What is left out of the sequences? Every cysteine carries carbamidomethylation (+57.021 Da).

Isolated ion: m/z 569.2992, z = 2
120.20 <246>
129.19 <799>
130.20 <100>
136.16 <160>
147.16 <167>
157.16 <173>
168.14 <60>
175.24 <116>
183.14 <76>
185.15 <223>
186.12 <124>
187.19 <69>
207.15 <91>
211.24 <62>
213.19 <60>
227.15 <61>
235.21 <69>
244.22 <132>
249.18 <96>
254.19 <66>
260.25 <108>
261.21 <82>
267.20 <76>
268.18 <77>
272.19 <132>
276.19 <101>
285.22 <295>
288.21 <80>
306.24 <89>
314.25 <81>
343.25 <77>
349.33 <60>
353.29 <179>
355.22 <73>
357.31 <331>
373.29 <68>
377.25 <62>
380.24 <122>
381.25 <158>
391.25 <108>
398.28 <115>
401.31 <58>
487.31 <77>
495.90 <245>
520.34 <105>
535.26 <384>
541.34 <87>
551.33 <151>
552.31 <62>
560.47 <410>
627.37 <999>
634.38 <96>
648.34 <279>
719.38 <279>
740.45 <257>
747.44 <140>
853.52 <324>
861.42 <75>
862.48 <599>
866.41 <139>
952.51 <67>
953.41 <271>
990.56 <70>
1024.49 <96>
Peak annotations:
mz,ion
120.20,F immonium
157.16,a2 or y1-H2O
168.14,b2-NH3
175.24,y1
185.15,b2
244.22,a3
254.19,b3-H2O
268.18,y5^2
272.19,b3
349.33,y3
391.25,a4
401.31,b4-H2O
535.26,y5
560.47,parent-H2O^2
648.34,y6
719.38,y7
866.41,y8
953.41,y9
1024.49,y10
Proposed peptide: LASFAIGESSR
Conf.: 99%
Mods: none; Elemental formula: C49H80N14O17; Calculated mass: 1136.5826 Da; Precursor mass error: +1.1 ppm; Explained intensity: 31%; Bonds covered: 8 of 10; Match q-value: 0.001; Source protein: Putative virion structural protein 4 (SPN3US_0050, G5DEE3); Organism: Salmonella phage; Observed mass: 1136.584 Da; Order not fixed by the main ion series: G7-E8

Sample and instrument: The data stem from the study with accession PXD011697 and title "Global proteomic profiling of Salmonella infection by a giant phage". Source species: Salmonella phage SPN3US. Conditions of this sample: material: cells; medium: M9CA medium with glucose. Enzyme: trypsin. Tandem mass spectra were obtained on Orbitrap Fusion Lumos. Fragment masses are of low resolution, good to about 0.5 m/z.